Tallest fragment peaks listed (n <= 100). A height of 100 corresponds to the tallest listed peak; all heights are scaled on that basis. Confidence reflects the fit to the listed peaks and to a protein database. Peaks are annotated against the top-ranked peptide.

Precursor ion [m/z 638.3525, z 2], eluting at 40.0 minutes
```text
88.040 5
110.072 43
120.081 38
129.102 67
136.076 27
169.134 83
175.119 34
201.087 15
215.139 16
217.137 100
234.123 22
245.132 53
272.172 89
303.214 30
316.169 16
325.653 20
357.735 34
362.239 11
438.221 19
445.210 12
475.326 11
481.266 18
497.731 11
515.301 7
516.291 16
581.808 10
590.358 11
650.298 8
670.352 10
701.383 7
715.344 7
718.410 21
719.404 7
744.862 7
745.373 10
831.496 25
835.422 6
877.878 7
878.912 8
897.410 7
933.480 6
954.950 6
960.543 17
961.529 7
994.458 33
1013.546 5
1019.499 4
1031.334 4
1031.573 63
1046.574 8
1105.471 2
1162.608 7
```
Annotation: y3 +KSK at 362.239, y4 +L at 475.326, y5 +D at 590.358, y6 +Q at 718.410, y7 +I at 831.496, y8 +E at 960.543, y9 +A at 1031.573, y9(2+) at 516.291, y10 +M at 1162.608, y10(2+) at 581.808, b2 +LM at 245.132, b3 +A at 316.169, b4 +E at 445.210, y1-H2O at 129.102, y6-NH3 at 701.383, a2 at 217.137, imm. D at 88.040
Call: LMAEIQDLKSK 99%
Precursor mass error: +0.0 ppm
Bonds covered: 8 of 10
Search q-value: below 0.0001
From protein: THO complex subunit 5 homolog (Thoc5, Q8BKT7)
Organism: Mus musculus

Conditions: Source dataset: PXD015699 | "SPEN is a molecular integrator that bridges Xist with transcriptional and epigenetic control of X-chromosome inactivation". Sample: Mus musculus. Sample conditions: material: nuclear extract; extract: GFP-trap immunoprecipitate. Enzymatic digestion was performed using trypsin. Fragment spectra were generated by HCD and measured on Q Exactive HF-X.